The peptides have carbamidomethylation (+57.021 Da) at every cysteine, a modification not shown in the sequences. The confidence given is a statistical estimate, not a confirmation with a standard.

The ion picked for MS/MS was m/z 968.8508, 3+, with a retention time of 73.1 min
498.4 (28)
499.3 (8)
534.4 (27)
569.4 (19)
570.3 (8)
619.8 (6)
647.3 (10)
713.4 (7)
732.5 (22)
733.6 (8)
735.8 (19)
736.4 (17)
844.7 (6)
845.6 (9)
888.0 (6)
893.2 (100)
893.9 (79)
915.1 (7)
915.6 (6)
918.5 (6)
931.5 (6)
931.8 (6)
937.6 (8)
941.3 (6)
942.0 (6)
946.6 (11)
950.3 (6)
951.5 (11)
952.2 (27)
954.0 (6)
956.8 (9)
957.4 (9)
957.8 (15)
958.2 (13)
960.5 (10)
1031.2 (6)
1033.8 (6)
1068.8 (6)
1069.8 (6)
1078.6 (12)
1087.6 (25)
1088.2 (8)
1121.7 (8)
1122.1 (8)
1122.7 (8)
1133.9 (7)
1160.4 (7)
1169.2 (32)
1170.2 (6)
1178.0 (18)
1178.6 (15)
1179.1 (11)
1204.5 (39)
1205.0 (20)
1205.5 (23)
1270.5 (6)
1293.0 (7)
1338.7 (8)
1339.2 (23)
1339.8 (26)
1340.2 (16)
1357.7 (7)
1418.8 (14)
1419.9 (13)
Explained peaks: y4 at 498.4, y5 at 569.4, y6 at 732.5, y7 at 845.6, y8 at 946.6, y9 at 1033.8, b8 at 915.6, b11++ at 619.8, b22++ at 1204.5, y4 iso1 at 499.3, y5 iso1 at 570.3, y6 iso1 at 733.6
Peptide call: EADMVNRVPLIVTGNDFSTLYAPLIR
Match confidence: 90%
Modified residues: none
Molecular formula: C130H210N34O39S
Monoisotopic mass: 2903.5215 Da
Bond coverage: 8 of 25
Order not shown by the fragments: E1-V8, P9-I11, V12-F17, P23-R26

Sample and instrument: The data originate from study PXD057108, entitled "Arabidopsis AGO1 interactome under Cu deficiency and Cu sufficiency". The sample originates from Arabidopsis thaliana. The sample: strain: Col-0; material: seedlings; time: 12 days growth; extract: Strep-Tactin affinity purification of TST-AGO1 complexes. Digestion protease: trypsin. Fragmentation by CID; spectra measured on Orbitrap Fusion. Fragments were measured at unit resolution, so match them within 0.5 m/z.